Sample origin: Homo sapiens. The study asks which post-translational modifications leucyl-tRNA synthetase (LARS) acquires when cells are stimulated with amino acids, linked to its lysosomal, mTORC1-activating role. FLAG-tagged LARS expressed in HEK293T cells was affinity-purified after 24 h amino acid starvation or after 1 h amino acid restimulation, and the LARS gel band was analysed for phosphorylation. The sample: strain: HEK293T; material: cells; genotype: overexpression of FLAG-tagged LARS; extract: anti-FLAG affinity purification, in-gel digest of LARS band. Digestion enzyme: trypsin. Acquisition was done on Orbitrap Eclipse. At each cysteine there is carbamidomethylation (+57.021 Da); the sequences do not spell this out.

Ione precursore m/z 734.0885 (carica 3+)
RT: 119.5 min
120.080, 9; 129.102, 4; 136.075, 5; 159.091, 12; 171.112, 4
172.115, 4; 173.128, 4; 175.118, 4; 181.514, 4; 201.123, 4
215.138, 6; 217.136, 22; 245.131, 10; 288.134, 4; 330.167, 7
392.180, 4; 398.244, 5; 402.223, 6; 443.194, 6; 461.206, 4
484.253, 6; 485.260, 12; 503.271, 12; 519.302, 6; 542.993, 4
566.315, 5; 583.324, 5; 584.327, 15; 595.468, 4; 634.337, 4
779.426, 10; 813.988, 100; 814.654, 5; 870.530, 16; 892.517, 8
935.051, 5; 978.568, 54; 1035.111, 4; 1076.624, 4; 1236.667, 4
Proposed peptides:
- MLSELPALGISGIRPTYILR | 90%
Modified residues: none
Error: -0.6 ppm
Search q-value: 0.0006
Measured neutral mass: 2199.244 Da
Stretches of unproven order: P6-L19
Explained peaks:
120.080, 9 (unknown); 129.102, 4 (unknown); 136.075, 5 (imm Y); 159.091, 12 (unknown); 171.112, 4 (int(LG))
172.115, 4 (unknown); 173.128, 4 (int(LS-CO)); 175.118, 4 (y1); 181.514, 4 (unknown); 201.123, 4 (int(LS))
215.138, 6 (unknown); 217.136, 22 (a2); 245.131, 10 (b2); 288.134, 4 (unknown); 330.167, 7 (int(LSE))
392.180, 4 (unknown); 398.244, 5 (unknown); 402.223, 6 (unknown); 443.194, 6 (b4-H2O); 461.206, 4 (b4)
484.253, 6 (unknown); 485.260, 12 (unknown); 503.271, 12 (unknown); 519.302, 6 (unknown); 542.993, 4 (unknown)
566.315, 5 (unknown); 583.324, 5 (unknown); 584.327, 15 (unknown); 595.468, 4 (unknown); 634.337, 4 (unknown)
779.426, 10 (unknown); 813.988, 100 (y15(2+)); 814.654, 5 (unknown); 870.530, 16 (y16(2+)); 892.517, 8 (unknown)
935.051, 5 (y17(2+)); 978.568, 54 (y18(2+)); 1035.111, 4 (y19(2+)); 1076.624, 4 (unknown); 1236.667, 4 (unknown)